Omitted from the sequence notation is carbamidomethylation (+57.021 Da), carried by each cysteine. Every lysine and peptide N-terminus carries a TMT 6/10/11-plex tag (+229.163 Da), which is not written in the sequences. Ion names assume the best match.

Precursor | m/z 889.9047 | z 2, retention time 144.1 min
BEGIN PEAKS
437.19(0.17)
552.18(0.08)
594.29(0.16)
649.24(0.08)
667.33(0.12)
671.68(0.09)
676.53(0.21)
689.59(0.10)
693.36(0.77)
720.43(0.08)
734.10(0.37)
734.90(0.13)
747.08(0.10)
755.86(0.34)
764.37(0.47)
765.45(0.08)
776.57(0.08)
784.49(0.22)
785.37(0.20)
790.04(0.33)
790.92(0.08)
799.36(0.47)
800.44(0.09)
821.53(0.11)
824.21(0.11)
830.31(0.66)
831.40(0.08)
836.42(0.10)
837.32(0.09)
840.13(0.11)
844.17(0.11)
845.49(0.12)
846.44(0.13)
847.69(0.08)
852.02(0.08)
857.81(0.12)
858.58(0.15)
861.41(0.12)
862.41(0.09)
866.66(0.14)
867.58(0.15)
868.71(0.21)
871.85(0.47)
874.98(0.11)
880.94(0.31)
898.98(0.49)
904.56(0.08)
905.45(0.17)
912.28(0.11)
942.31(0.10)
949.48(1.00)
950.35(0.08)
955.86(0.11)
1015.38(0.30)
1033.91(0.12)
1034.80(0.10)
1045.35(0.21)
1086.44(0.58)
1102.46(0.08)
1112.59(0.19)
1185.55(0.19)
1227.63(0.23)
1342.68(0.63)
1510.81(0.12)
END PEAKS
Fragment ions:
437.19 y4
552.18 y5
667.33 y6
830.31 y7
1015.38 y9
1086.44 y10
1185.55 y11
594.29 b3
693.36 b4
764.37 b5
821.53 b6
949.48 b7
1112.59 b8
1227.63 b9
1342.68 b10
1510.81 b12
649.24 y6-H2O
880.94 p-H2O++
765.45 b5 isotope
831.40 y7 isotope
950.35 b7 isotope
Peptide: NSYVAGQYDDPASY
Assignment confidence: confident
Other possibilities: none found
PTMs: only the fixed ones; Chemical formula: C76[13C]4H112N17[15N]O28; Intensity explained: 48%; Cleavages seen: 9 of 13; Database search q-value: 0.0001; Source protein: Glucose-6-phosphate 1-dehydrogenase (G6pdx, P05370); Protein positions: 105-118; Organism: Rattus norvegicus

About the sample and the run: The biological material was derived from Rattus norvegicus. Sample conditions: strain: Han Wistar (RjHan:WI); time: 12 weeks on diet; diet: CDAA and CSAA animals mixed in one TMT plex. Cleaved with trypsin. Mass spectrometer Orbitrap Fusion Lumos, fragmentation CID. Fragments were measured at unit resolution, so match them within 0.5 m/z.